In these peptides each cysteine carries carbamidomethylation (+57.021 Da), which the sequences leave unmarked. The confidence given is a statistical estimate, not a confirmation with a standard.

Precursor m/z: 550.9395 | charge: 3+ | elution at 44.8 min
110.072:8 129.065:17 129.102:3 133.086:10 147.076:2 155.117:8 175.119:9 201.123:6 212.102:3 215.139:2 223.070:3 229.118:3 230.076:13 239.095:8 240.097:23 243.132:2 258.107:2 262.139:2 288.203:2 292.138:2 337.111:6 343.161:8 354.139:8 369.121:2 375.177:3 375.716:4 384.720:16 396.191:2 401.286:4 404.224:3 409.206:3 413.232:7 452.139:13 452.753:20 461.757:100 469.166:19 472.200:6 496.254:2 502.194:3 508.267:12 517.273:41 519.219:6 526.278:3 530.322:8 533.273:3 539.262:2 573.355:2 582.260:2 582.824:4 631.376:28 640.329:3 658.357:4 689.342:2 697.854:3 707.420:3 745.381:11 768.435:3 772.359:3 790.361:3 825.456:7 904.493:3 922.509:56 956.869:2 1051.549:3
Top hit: EQNDLEPGHTELLR
Probability: 99%
Modified residues: none; Precursor mass error: -2.6 ppm; Explained intensity: 74%; From protein: FAS-associated death domain protein (FADD, Q13158); Organism: Homo sapiens; Neutral mass: 1649.797 Da
Ion assignments: 461.757 is y8(2+) | 922.509 is y8 | 517.273 is y9-18(2+) | 631.376 is y5 | 240.097 is b2-18 | 452.753 is y8-18(2+) | 469.166 is b4-18 | 384.720 is y6(2+) | 230.076 is internal ND | 175.119 is y1 | 530.322 is y4 | 343.161 is internal NDL | 110.072 is imm(H) | 354.139 is b3-18 | 825.456 is y7 | 413.232 is y7(2+) | 201.123 is internal DL-28 | 472.200 is internal NDLE | 375.716 is y6-18(2+) | 401.286 is y3 | 582.824 is y10(2+) | 404.224 is y7-18(2+) | 229.118 is internal DL | 1051.549 is y9 | 768.435 is y6 | 526.278 is y9(2+) | 904.493 is y8-18 | 640.329 is y11(2+) | 292.138 is internal PGH | 215.139 is internal LE-28 | 243.132 is internal LE | 288.203 is y2 | 258.107 is b2

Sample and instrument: The biological source of the sample is Homo sapiens. The peptide ions were fragmented by HCD.